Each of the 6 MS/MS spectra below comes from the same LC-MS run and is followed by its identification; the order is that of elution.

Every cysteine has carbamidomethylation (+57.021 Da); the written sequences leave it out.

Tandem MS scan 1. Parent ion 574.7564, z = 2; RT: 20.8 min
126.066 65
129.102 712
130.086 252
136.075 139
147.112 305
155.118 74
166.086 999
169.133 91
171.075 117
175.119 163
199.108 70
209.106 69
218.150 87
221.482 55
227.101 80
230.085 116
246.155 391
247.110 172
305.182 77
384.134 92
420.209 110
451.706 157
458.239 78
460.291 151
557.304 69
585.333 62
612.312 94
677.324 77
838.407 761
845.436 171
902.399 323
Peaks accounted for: 175.119 (y1+ +R); 246.155 (y2+ +A); 458.239 (y4+ +PD); 902.399 (y8+); 451.706 (y8++); 247.110 (b2+ +VM(ox)); 612.312 (y6-CH4SO+); 838.407 (y8-CH4SO+)
Best match: VM(ox)PEAM(ox)PDAR
Confidence in the match: 0.90

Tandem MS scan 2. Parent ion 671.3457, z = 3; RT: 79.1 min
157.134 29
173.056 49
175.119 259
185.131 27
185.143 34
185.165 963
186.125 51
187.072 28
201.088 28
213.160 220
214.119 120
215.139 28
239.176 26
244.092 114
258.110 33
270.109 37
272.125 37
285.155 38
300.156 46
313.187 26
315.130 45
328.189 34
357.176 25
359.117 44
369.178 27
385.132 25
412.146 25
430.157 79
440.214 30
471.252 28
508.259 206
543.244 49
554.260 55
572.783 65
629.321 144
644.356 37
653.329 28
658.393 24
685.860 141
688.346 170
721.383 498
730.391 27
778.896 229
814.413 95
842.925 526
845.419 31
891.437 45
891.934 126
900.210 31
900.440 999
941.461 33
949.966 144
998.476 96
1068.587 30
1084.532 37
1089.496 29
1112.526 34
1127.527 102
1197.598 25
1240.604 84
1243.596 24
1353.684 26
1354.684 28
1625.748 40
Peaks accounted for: 175.119 (y1+ +R); 688.346 (y6+); 508.259 (y9++ +GNR); 572.783 (y10++ +E); 629.321 (y11++ +I); 685.860 (y12++ +L); 721.383 (y13++ +A); 778.896 (y14++ +D); 814.413 (y15++ +A); 842.925 (y16++ +G); 900.440 (y17++ +D); 949.966 (y18++ +V); 213.160 (b2+ +LV); 328.189 (b3+ +D); 941.461 (y8-NH3+); 998.476 (y9-NH3+); 1127.527 (y10-NH3+); 1240.604 (y11-NH3+); 1353.684 (y12-NH3+); 891.437 (y17-H2O++); 891.934 (y17-NH3++); 185.165 (a2+); 173.056 (int DG); 187.072 (int AD); 244.092 (int DGA); 258.110 (int ADA); 272.125 (int VDG); 300.156 (int DAL); 315.130 (int GADA); 359.117 (int DGAD); 1354.684 (y12-NH3+ iso1)
Best match: LVDGADALIEGNRPGVMER
Confidence in the match: 0.99

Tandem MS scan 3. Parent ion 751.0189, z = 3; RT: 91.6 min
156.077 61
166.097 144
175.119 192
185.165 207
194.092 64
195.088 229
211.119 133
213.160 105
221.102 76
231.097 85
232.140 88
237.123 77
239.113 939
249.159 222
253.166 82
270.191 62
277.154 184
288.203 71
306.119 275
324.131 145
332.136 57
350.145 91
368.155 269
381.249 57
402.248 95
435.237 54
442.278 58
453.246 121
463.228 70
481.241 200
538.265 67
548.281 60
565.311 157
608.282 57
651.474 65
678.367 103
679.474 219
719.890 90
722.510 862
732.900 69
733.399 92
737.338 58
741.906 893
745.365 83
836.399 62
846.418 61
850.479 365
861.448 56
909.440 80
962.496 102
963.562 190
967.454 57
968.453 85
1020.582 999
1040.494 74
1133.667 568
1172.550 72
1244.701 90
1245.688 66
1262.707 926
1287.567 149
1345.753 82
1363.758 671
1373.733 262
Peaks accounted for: 175.119 (y1+ +R); 442.278 (y4+ +GLP); 745.365 (y7+ +GMD); 846.418 (y8+ +T); 909.440 (b9+); 1040.494 (b10+ +M)
Best match: (pyro)-QREEAALAGMPMHTGMDGLPR
Confidence in the match: 0.90

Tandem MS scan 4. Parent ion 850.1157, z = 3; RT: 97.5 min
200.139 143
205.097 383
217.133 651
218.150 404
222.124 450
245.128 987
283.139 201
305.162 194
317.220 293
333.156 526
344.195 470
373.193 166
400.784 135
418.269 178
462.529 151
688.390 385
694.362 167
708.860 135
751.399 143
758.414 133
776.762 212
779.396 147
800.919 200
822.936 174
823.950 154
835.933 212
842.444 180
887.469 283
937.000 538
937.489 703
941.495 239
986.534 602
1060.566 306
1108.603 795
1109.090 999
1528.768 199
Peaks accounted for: 218.150 (y2+ +AK); 317.220 (y3+ +V); 418.269 (y4+ +T); 688.390 (y7+ +AAQ); 822.936 (y16++); 887.469 (y17++ +E); 937.000 (y18++ +V); 986.534 (y19++ +V); 1108.603 (y21++ +PF); 205.097 (b2+ +FG); 333.156 (b3+ +Q); 200.139 (y2-H2O+); 305.162 (a3+); 283.139 (int GQP); 344.195 (int PFV)
Best match: FGQPFVVENRPGANSFIAAQTVAK
Confidence in the match: 0.90

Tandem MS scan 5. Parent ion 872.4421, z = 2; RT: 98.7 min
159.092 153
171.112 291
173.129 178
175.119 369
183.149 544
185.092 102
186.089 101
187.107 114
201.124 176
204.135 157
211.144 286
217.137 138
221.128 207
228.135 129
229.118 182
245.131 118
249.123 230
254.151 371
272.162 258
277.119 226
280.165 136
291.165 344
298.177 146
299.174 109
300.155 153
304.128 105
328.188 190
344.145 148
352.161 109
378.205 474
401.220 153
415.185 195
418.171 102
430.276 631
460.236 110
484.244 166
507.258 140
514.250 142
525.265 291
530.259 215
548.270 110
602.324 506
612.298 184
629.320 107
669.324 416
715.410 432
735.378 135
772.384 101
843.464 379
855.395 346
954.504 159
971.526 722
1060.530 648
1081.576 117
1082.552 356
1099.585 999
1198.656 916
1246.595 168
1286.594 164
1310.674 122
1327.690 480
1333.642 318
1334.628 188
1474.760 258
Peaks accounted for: 507.258 (y4+); 735.378 (y6+ +LD); 1060.530 (y9+ +PLD); 1246.595 (y11+ +GE); 1333.642 (y12+ +S); 772.384 (y14++ +PL); 201.124 (b2+ +IS); 298.177 (b3+ +P); 280.165 (b3-H2O+); 173.129 (a2+)
Best match: ISPLSGEPLDLDCTVK
Confidence in the match: 0.90

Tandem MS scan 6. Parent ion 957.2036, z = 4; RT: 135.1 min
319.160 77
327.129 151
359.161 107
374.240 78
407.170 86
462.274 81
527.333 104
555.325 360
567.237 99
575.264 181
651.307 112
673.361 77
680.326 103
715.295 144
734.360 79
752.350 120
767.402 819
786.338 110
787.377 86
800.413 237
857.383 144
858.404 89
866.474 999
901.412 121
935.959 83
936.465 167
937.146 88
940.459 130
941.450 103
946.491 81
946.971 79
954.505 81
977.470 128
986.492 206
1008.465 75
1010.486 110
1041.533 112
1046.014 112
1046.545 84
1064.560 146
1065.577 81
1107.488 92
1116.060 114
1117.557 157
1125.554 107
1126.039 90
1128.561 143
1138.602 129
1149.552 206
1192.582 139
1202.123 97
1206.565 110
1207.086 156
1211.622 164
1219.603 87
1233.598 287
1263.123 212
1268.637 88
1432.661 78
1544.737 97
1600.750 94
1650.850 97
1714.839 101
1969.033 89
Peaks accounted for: 715.295 (y5+); 786.338 (y6+ +A); 857.383 (y7+ +A); 651.307 (y11++); 858.404 (y29++++); 1125.554 (b9+); 1010.486 (b16++); 1046.014 (b17++ +A); 1206.565 (b20++ +TGY); 1263.123 (b21++ +L)
Best match: FFTFLSRPEIQSDWHQATGYLPVTM(ox)AAYEM(ox)TR
Confidence in the match: 0.90

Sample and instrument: The sample was obtained from Cupriavidus metallidurans CH34. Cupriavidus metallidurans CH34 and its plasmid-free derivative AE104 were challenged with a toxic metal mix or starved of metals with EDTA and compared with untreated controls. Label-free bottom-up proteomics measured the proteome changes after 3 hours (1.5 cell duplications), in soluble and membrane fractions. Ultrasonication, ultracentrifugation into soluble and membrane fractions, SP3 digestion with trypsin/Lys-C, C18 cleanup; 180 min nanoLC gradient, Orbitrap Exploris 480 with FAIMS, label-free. Sample details: medium: Tris-buffered mineral salt medium with sodium gluconate. Cleavage enzyme: trypsin. Instrument used: Orbitrap Exploris 480. Fragmentation used: HCD.